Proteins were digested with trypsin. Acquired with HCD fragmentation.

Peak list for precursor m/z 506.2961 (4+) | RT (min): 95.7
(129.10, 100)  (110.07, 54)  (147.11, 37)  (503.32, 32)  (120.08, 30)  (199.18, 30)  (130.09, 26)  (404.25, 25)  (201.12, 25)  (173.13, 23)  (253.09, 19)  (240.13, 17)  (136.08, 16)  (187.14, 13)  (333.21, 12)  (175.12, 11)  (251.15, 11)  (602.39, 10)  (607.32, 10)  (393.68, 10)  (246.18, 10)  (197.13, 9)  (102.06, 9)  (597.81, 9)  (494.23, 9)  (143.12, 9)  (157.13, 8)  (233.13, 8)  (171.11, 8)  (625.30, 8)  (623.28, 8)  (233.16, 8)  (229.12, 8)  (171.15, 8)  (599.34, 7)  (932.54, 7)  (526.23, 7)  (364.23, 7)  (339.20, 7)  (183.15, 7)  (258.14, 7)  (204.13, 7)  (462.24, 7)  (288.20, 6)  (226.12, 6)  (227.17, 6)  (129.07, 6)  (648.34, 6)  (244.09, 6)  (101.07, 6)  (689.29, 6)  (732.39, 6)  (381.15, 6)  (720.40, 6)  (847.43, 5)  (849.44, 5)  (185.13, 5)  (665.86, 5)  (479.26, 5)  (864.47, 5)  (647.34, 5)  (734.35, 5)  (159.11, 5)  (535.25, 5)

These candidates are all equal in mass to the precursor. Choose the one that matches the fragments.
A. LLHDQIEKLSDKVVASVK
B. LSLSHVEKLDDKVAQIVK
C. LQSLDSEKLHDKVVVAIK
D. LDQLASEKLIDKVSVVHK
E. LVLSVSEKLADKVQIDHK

A, LLHDQIEKLSDKVVASVK. Matching b and y ions: 15 for A, 4 for B, 1 for C, 2 for D and 1 for E.

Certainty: secure, 99%
Ions assigned: y1-18 at 129.10 | imm(H) at 110.07 | y1 at 147.11 | y5 at 503.32 | a2 at 199.18 | y1-17 at 130.09 | y4 at 404.25 | b4^2 at 240.13 | y3 at 333.21 | y6 at 602.39 | b5 at 607.32 | y2 at 246.18 | imm(E) at 102.06 | internal LHDQ at 494.23 | y16^3 at 599.34 | y9 at 932.54 | b3 at 364.23 | internal VAS at 258.14 | b2 at 227.17 | imm(Q) at 101.07 | internal HDQ at 381.15 | b6 at 720.40 | b7 at 849.44 | b4 at 479.26